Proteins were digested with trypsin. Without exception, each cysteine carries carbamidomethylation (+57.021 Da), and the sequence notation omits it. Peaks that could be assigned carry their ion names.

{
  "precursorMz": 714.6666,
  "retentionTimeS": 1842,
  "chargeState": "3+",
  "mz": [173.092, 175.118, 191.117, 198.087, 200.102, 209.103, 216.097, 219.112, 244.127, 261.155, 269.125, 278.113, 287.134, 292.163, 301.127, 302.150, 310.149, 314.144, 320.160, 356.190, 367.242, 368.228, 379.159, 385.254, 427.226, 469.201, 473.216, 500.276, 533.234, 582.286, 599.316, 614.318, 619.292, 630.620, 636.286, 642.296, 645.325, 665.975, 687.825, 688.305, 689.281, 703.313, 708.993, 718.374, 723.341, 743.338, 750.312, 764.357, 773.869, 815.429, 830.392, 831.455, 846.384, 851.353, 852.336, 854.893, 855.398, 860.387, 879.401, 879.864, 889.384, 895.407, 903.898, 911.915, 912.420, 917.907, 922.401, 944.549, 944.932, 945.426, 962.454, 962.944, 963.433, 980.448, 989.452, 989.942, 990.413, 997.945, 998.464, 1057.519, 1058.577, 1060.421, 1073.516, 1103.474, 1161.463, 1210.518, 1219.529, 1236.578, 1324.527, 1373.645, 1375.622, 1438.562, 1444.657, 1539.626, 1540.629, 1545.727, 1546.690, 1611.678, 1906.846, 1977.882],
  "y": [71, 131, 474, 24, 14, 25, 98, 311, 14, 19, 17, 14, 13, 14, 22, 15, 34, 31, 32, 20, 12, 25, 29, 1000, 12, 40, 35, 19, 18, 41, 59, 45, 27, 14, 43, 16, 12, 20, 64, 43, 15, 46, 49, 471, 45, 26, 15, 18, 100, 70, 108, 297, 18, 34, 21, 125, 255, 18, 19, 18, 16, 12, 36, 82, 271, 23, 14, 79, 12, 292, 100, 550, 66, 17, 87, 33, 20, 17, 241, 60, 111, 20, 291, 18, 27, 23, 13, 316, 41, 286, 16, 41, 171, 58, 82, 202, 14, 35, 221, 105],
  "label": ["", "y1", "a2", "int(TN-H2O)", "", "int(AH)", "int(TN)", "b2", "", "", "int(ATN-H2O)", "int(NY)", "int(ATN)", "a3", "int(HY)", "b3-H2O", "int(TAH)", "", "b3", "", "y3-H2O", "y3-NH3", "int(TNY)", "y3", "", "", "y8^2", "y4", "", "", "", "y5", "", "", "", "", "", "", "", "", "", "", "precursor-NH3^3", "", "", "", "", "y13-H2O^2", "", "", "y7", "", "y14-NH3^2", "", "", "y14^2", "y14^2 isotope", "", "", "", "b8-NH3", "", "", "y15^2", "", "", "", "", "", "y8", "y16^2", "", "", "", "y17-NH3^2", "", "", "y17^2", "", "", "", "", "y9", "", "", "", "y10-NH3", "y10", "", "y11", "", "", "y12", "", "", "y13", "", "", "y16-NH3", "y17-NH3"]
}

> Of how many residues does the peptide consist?
Residue count: 18.

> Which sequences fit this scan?
FATNYTAHYKDDTNDPLR
Posterior probability: 0.99
Likely interfering peptide: TAAQNIIPSSTGAAK (2+), giving 173.092 is b2; 244.127 is b3; 718.374 is y8; 831.455 is y9; 1058.577 is y11